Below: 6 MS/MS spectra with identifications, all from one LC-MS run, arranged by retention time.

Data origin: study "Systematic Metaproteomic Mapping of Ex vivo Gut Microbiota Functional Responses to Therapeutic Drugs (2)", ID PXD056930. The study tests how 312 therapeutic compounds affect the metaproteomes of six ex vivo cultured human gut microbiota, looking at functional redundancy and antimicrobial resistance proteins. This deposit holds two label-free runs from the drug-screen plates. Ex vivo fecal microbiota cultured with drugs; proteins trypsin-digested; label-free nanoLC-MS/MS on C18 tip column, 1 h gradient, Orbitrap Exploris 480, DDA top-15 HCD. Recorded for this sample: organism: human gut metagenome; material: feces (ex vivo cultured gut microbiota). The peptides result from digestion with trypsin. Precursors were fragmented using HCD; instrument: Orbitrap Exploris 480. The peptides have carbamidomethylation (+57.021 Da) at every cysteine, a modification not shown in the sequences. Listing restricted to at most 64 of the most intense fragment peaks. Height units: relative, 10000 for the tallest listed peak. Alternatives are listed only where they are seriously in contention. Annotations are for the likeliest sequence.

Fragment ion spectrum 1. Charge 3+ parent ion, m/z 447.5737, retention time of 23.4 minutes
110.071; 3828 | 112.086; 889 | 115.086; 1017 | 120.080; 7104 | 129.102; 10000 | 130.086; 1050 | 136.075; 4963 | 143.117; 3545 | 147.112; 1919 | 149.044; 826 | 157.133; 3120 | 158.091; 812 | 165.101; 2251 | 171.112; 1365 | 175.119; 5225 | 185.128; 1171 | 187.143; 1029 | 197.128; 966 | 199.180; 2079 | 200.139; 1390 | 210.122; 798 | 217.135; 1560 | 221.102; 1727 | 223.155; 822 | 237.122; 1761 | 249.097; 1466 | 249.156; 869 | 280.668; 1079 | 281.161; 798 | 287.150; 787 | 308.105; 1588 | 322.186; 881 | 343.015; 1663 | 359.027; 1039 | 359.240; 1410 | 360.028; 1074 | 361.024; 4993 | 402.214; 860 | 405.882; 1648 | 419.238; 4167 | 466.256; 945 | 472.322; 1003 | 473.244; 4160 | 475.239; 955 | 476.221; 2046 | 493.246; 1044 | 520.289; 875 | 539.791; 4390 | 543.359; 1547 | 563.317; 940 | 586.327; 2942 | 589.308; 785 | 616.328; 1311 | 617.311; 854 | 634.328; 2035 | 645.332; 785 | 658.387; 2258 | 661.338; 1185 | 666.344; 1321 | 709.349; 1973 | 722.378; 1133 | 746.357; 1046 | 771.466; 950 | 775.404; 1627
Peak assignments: 175.119 = y1, 322.186 = y2, 419.238 = y3, 210.122 = y3²⁺, 520.289 = y4, 634.328 = y5, 493.246 = b4, 158.091 = y1-NH3, 402.214 = y3-NH3, 473.244 = y8-NH3²⁺, 475.239 = b4-H2O, 476.221 = b4-NH3, 589.308 = b5-NH3, 110.071 = immonium H, 112.086 = immonium R-NH3, 120.080 = immonium F
Best match: QIHNITNTPFR
How sure: secure

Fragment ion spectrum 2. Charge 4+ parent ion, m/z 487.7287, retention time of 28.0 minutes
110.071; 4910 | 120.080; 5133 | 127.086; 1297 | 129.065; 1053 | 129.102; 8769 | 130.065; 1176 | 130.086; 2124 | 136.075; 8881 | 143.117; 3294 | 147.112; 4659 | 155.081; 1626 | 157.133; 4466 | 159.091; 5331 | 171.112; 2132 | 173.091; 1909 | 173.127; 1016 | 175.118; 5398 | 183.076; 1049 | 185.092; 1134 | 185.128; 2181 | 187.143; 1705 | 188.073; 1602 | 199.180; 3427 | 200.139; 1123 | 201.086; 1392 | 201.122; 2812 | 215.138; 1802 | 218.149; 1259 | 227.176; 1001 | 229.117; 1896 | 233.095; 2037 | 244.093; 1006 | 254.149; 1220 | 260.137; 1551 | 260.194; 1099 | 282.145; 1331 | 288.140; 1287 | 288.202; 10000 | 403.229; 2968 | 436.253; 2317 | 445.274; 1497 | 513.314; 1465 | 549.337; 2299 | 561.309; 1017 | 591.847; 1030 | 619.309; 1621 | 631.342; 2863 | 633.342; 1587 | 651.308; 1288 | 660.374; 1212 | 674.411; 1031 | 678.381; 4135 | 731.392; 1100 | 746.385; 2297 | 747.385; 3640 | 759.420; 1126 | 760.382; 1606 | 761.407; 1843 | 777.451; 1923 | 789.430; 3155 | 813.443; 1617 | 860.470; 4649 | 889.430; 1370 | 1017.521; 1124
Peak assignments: 175.118 = y1, 288.202 = y2, 403.229 = y3, 631.342 = y5, 760.382 = y6, 889.430 = y7, 1017.521 = y8, 651.308 = y10²⁺, 619.309 = y10-CH4SO²⁺, 233.095 = a2, 110.071 = immonium H, 159.091 = immonium W
Best match: METWVHM[Oxidation]KEEEVDLR
How sure: probable
Lower-ranked matches: M[Oxidation]ETWVHMKEEEVDLR - outside chance
Positional isomers that this scan does not fully resolve.

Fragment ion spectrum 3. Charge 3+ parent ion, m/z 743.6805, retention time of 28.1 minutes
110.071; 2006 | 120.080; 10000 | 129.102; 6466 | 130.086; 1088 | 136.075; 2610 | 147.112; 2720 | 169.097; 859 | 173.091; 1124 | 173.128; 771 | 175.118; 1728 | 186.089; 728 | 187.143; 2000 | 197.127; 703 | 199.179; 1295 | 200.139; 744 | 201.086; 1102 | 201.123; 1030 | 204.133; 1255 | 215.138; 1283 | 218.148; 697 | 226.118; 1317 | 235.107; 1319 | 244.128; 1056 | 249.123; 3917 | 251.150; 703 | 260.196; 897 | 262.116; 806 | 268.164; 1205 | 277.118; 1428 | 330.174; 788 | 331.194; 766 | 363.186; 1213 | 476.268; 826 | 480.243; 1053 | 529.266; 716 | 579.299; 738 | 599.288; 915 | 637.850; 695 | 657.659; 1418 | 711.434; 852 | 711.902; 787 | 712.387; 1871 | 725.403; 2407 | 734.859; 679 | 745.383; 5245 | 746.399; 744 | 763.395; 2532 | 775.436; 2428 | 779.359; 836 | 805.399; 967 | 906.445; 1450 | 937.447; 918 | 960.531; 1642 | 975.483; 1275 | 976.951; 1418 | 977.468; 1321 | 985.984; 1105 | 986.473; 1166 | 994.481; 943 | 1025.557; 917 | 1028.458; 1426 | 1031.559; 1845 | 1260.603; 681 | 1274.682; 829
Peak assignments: 147.112 = y1, 204.133 = y2, 480.243 = y4, 763.395 = y7, 976.951 = y17²⁺, 277.118 = b2, 129.102 = y1-H2O, 130.086 = y1-NH3, 745.383 = y7-H2O, 249.123 = a2, 110.071 = immonium H, 120.080 = immonium F, 136.075 = immonium Y
Best match: FEGTQLHYSCKDPSVFEGK
How sure: probable

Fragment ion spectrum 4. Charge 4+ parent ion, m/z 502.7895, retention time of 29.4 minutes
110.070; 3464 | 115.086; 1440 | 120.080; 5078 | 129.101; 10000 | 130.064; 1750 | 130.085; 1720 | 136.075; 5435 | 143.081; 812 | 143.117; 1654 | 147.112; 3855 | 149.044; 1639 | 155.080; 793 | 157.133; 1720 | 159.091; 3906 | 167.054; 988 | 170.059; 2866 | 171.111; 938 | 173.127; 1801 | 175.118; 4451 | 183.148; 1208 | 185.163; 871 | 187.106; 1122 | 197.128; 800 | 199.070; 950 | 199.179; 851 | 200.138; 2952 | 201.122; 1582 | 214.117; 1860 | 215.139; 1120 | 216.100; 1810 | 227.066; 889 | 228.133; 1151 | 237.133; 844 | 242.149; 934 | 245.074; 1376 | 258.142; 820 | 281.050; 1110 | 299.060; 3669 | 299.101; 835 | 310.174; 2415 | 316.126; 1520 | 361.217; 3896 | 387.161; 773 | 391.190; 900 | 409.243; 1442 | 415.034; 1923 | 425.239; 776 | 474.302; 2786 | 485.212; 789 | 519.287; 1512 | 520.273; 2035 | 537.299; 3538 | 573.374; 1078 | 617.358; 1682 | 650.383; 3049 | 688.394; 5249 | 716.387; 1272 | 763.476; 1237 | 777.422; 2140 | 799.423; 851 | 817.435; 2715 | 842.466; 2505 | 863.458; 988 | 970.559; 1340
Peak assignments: 175.118 = y1, 361.217 = y3, 474.302 = y4, 573.374 = y5, 688.394 = y6, 842.466 = y8, 970.559 = y9, 777.422 = y14²⁺, 485.212 = internal PSYH, 110.070 = immonium H, 136.075 = immonium Y
Best match: KVNIPSYHVKPGDVISVR
How sure: probable

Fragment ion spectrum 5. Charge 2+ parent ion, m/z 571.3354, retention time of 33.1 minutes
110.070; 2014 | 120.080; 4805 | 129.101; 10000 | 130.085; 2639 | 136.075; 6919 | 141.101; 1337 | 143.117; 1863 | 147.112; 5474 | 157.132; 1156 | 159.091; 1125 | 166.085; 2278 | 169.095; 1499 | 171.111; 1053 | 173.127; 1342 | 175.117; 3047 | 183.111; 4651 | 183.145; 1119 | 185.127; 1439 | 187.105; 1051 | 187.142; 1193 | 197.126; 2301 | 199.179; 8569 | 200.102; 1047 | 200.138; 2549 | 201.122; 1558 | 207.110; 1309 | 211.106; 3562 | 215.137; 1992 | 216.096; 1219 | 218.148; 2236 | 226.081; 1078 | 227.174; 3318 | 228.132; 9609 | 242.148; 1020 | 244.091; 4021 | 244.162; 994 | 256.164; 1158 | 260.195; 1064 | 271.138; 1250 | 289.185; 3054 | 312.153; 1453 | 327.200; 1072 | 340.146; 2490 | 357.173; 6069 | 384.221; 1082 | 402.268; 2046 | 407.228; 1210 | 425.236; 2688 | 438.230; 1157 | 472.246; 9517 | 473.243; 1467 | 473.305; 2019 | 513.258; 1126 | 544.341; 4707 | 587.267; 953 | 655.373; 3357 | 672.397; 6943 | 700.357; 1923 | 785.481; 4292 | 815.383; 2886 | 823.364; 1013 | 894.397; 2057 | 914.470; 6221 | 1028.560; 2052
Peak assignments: 147.112 = y1, 218.148 = y2, 289.185 = y3, 402.268 = y4, 473.305 = y5, 544.341 = y6, 672.397 = y7, 785.481 = y8, 1028.560 = y10, 228.132 = b2, 357.173 = b3, 129.101 = y1-H2O, 130.085 = y1-NH3, 201.122 = y2-NH3, 655.373 = y7-NH3, 211.106 = b2-NH3, 340.146 = b3-NH3, 200.138 = a2, 256.164 = internal AAL, 271.138 = internal QAA, 327.200 = internal AALA, 384.221 = internal IQAA
Best match: LNEIQAALAAK
How sure: secure

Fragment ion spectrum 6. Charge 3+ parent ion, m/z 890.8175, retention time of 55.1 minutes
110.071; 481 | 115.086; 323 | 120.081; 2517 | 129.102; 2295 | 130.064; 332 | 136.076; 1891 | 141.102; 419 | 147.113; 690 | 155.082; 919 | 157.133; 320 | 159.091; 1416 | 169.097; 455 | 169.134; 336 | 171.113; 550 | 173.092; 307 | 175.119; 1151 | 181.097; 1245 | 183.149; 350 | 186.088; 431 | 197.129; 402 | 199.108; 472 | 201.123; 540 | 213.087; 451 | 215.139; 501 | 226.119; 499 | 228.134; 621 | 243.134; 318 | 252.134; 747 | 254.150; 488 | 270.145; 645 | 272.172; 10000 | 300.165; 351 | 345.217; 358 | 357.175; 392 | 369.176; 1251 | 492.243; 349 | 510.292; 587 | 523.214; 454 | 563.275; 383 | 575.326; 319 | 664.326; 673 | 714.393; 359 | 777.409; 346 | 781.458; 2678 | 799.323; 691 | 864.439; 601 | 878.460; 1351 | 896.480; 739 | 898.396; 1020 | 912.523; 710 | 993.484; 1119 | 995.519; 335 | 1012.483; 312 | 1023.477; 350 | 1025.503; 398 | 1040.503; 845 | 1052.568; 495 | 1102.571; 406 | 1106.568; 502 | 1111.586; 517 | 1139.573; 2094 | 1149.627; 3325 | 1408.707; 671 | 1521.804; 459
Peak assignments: 175.119 = y1, 272.172 = y2, 781.458 = y7, 896.480 = y8, 1052.568 = y10, 1149.627 = y11, 575.326 = y11²⁺, 1040.503 = b8, 1139.573 = b9, 1408.707 = b12, 1521.804 = b13, 878.460 = y8-H2O, 1023.477 = b8-NH3, 1111.586 = a9, 141.102 = internal PA-CO, 155.082 = internal PG, 169.097 = internal PA, 169.134 = internal VP-CO, 171.113 = internal PT-CO, 173.092 = internal TA, 181.097 = internal PT-H2O, 197.129 = internal VP, 199.108 = internal PT, 213.087 = internal DP, 252.134 = internal PTA-H2O, 254.150 = internal PGV, 270.145 = internal PTA, 369.176 = internal PGVD, 510.292 = internal PAILD, 120.081 = immonium F, 136.076 = immonium Y
Best match: KIPYFDFEVPTALPGVDPAILDPR
How sure: probable